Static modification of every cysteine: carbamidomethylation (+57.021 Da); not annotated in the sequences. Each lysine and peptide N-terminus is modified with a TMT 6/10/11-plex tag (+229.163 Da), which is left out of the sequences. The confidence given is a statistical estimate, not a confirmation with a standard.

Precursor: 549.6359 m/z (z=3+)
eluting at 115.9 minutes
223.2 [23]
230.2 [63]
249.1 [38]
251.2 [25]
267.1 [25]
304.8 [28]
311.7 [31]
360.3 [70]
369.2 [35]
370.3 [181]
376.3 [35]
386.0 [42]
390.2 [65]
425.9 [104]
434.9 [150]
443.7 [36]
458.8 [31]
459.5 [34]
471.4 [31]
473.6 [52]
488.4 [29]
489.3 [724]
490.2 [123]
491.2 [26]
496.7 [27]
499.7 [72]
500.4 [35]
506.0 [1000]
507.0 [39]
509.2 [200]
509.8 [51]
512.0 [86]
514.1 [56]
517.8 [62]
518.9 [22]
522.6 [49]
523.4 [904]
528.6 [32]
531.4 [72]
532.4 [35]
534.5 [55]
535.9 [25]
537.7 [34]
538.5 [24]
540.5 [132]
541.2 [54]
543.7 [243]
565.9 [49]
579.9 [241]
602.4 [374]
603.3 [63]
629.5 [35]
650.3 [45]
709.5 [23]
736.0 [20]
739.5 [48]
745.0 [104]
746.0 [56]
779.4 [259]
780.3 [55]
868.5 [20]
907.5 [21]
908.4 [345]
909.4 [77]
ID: CPYEEHIKL
Confidence in the match: almost certain
Also possible: none
Theoretical neutral mass: 1645.8904 Da
Matched intensity: 70%
Backbone bonds with an ion: 6 of 8
Protein's organism: Rattus norvegicus
Precursor neutral mass: 1645.886 Da
Peptide ends: one end was not made by the enzyme
Fragment matches:
  489.3 y2+
  602.4 y3+
  739.5 y4+
  370.3 y4++
  868.5 y5+
  434.9 y5++
  650.3 b3+
  779.4 b4+
  908.4 b5+
  523.4 b6++
  579.9 b7++
  506.0 b8+++
  471.4 y2-H2O+
  425.9 y5-H2O++
  543.7 p-H2O+++
  490.2 y2+ isotope
  603.3 y3+ isotope
  780.3 b4+ isotope
  909.4 b5+ isotope

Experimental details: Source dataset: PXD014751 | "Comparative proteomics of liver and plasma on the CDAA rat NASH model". The sample analysed here came from Rattus norvegicus. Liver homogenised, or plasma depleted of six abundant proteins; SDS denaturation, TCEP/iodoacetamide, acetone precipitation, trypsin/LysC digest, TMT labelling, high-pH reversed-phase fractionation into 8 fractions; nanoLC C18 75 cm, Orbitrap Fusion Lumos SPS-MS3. Recorded for this sample: strain: Han Wistar (RjHan:WI); time: 12 weeks on diet; diet: CDAA and CSAA animals mixed in one TMT plex. Proteins were cut into peptides with trypsin. Tandem mass spectra were obtained on Orbitrap Fusion Lumos by means of CID fragmentation. Low-resolution MS/MS; allow 0.5 m/z on fragment masses.